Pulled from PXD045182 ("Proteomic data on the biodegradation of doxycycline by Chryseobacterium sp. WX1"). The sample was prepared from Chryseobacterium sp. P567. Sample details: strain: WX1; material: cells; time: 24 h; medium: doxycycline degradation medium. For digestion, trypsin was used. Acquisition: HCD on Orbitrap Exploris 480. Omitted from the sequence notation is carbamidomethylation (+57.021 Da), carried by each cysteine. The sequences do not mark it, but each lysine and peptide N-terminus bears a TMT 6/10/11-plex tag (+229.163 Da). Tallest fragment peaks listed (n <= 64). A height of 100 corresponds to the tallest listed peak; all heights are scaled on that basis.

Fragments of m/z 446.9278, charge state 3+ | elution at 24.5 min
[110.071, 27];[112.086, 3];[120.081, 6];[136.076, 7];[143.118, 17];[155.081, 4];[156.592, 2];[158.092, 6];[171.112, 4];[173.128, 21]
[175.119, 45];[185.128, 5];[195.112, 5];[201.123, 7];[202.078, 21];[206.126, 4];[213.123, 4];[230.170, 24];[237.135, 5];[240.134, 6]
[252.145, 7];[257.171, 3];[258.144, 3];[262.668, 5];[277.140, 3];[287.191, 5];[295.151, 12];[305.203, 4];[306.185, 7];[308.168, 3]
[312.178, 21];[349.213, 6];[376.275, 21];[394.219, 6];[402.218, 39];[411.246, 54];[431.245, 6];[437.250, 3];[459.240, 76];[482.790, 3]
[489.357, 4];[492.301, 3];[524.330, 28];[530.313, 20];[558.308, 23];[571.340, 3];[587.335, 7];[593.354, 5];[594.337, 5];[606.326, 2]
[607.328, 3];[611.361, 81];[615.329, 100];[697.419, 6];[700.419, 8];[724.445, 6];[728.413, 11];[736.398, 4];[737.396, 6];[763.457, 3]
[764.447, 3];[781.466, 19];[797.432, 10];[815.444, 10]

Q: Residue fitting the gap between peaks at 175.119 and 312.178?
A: The spacing of 137.059 matches histidine (H), whose residue mass is 137.059.

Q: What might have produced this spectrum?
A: GN[Deamidated]GVGLSIVHR
Est. probability: 0.99
Next best: none close

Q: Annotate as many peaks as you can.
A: 175.119 = y1, 312.178 = y2, 156.592 = y2 2+, 411.246 = y3, 206.126 = y3 2+, 524.330 = y4, 262.668 = y4 2+, 611.361 = y5, 306.185 = y5 2+, 724.445 = y6, 781.466 = y7, 287.191 = b1, 402.218 = b2, 459.240 = b3, 558.308 = b4, 615.329 = b5, 728.413 = b6, 815.444 = b7, 158.092 = y1-NH3, 295.151 = y2-NH3, 394.219 = y3-NH3, 593.354 = y5-H2O, 594.337 = y5-NH3, 763.457 = y7-H2O, 764.447 = y7-NH3, 797.432 = b7-H2O, 431.245 = a3, 530.313 = a4, 587.335 = a5, 700.419 = a6, 143.118 = int GL-CO, 171.112 = int GL, 173.128 = int LS-CO, 201.123 = int LS, 237.135 = int VH, 240.134 = int GLS-H2O, 258.144 = int GLS, 437.250 = int SIVH, 110.071 = Imm-H, 112.086 = Imm-R-NH3, 230.170 = whole tag

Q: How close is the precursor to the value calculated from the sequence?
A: Calc. m/z 446.9279, error -0.2 ppm.